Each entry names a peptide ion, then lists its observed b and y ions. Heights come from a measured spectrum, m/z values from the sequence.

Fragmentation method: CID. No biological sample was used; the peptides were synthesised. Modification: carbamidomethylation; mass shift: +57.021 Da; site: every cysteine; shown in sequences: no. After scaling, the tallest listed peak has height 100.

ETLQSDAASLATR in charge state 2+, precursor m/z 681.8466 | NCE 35
231.10	2	b2
276.17	18	y2
344.18	2	b3
345.20	28	y7(2+)
347.20	48	y3
446.23	1	y9(2+)
460.29	26	y4
472.24	15	b4
510.26	14	y10(2+)
547.32	71	y5
559.27	16	b5
566.80	44	y11(2+)
617.33	23	y12(2+)
618.36	57	y6
674.30	18	b6
689.39	30	y7
745.34	17	b7
804.42	38	y8
816.37	23	b8
891.45	100	y9
903.41	10	b9
1016.49	13	b10
1019.51	28	y10
1087.53	7	b11
1132.60	9	y11
1188.57	6	b12
1233.64	1	y12

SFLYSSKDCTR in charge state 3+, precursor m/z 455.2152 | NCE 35
175.12	1	y1
218.60	1	y3(2+)
235.11	12	b2
276.12	1	y4(2+)
276.17	1	y2
340.16	1	y5(2+)
348.19	4	b3
383.68	1	y6(2+)
407.21	1	b7(2+)
427.20	12	y7(2+)
436.20	1	y3
464.72	1	b8(2+)
508.73	29	y8(2+)
511.26	1	b4
544.74	1	b9(2+)
551.22	1	y4
565.27	100	y9(2+)
595.26	1	b10(2+)
598.29	1	b5
638.80	2	y10(2+)
679.32	1	y5
685.32	1	b6
766.35	1	y6
813.41	1	b7
853.38	1	y7
928.44	1	b8
1016.45	1	y8

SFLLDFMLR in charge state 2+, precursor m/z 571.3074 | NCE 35
175.12	8	y1
235.11	43	b2
283.66	1	y4(2+)
288.20	15	y2
341.17	1	y5(2+)
348.19	55	b3
397.72	1	y6(2+)
419.24	15	y3
454.26	19	y7(2+)
461.28	32	b4
527.79	3	y8(2+)
566.31	19	y4
576.30	2	b5
681.34	100	y5
723.37	9	b6
794.42	95	y6
854.41	11	b7
907.51	91	y7
967.50	14	b8
1054.58	1	y8

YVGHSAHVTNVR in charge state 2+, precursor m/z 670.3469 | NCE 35
263.14	1	b2
274.19	3	y2
320.16	1	b3
363.21	1	y6(2+)
376.68	1	b7(2+)
388.23	5	y3
426.21	1	b8(2+)
442.24	2	y8(2+)
457.22	16	b4
489.28	29	y4
510.77	17	y9(2+)
533.76	3	b10(2+)
539.28	100	y10(2+)
544.25	13	b5
583.29	4	b11(2+)
588.35	30	y5
588.82	30	y11(2+)
615.29	15	b6
725.41	34	y6
752.35	14	b7
796.44	40	y7
851.42	17	b8
883.47	65	y8
952.46	2	b9
1020.53	3	y9
1066.51	3	b10
1077.55	13	y10
1165.57	7	b11

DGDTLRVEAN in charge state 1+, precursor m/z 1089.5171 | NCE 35
389.13	1	b4
502.21	1	b5
588.31	1	y5
658.32	5	b6
701.39	3	y6
757.38	2	b7
802.44	65	y7
886.43	20	b8
917.47	4	y8
957.46	55	b9
974.49	100	y9

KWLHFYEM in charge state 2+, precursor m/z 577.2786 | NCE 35
279.10	4	y2
283.17	4	b4(2+)
315.18	1	b2
356.70	1	b5(2+)
420.19	1	y6(2+)
428.27	8	b3
438.23	9	b6(2+)
442.16	7	y3
502.75	100	b7(2+)
513.23	1	y7(2+)
565.32	22	b4
589.23	4	y4
712.39	21	b5
726.29	21	y5
839.38	6	y6
875.46	25	b6
1004.50	14	b7
1025.45	12	y7

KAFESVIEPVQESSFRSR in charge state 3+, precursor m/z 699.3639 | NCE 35
200.14	1	b2
238.63	1	b4(2+)
262.15	3	y2
282.14	1	b5(2+)
283.16	1	y4(2+)
347.21	1	b3
370.20	4	y6(2+)
388.22	1	b7(2+)
418.25	1	y3
434.72	1	y7(2+)
476.25	3	b4
501.27	1	b9(2+)
548.28	1	y9(2+)
550.80	1	b10(2+)
563.28	1	b5
565.32	1	y4
596.81	24	y10(2+)
614.83	1	b11(2+)
652.35	6	y5
661.33	12	y11(2+)
662.35	9	b6
679.35	3	b12(2+)
717.87	38	y12(2+)
722.87	1	b13(2+)
739.38	3	y6
766.39	1	b14(2+)
767.40	18	y13(2+)
775.43	4	b7
810.92	62	y14(2+)
868.43	1	y7
875.44	37	y15(2+)
904.48	7	b8
917.97	1	b16(2+)
948.98	80	y16(2+)
961.49	3	b17(2+)
984.49	100	y17(2+)
996.49	1	y8
1001.53	1	b9
1095.55	1	y9
1100.60	1	b10
1192.61	1	y10
1228.66	1	b11
1321.65	1	y11
1357.70	1	b12
1434.73	1	y12
1444.73	1	b13

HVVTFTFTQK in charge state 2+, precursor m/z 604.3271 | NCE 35
237.13	35	b2
275.17	1	y2
336.20	5	b3
343.19	1	b6(2+)
376.22	3	y3
386.21	1	y6(2+)
437.25	2	b4
467.25	2	b8(2+)
486.26	1	y8(2+)
523.29	3	y4
531.27	1	b9(2+)
535.80	1	y9(2+)
584.32	3	b5
624.34	5	y5
685.37	3	b6
771.40	7	y6
832.44	3	b7
872.45	25	y7
933.48	2	b8
971.52	100	y8
1061.54	3	b9
1070.59	13	y9